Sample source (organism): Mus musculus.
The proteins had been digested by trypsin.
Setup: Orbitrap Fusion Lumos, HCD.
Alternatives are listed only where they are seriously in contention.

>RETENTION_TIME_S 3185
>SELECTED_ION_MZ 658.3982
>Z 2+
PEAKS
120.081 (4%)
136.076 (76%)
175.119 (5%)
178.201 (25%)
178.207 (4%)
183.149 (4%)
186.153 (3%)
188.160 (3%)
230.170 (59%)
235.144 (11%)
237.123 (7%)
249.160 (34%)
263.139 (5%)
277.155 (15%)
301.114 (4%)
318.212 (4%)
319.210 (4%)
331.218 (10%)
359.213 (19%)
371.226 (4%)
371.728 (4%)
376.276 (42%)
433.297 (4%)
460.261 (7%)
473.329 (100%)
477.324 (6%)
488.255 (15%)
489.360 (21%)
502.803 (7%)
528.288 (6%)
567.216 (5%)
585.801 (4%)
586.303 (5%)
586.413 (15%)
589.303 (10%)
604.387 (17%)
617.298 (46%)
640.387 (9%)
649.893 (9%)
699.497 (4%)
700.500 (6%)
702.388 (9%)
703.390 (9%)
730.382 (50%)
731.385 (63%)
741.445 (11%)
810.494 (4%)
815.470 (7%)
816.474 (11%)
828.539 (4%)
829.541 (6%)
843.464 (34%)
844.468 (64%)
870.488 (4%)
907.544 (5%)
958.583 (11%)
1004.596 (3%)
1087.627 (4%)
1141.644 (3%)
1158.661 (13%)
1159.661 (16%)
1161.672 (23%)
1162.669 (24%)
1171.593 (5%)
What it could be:
1) [TMT6plex]-EEELLPK[TMT6plex]	0.99
Mods: a TMT 6/10/11-plex tag on the N-terminus and a TMT 6/10/11-plex tag on K7; Formula: C54[13C]8H104N10[15N]2O18; Theoretical neutral mass: 1314.7801 Da; Precursor error: +1.4 ppm; Taxon: Mus musculus; Measured neutral mass: 1314.782 Da; Order taken from the database: none
Peak annotations:
230.17  cleaved tag
331.22  a1
359.21  b1
376.28  y1
460.26  a2
473.33  y2
488.26  b2
586.41  y3
589.30  a3
617.30  b3
699.50  y4
702.39  a4
730.38  b4
815.47  a5
828.54  y5
843.46  b5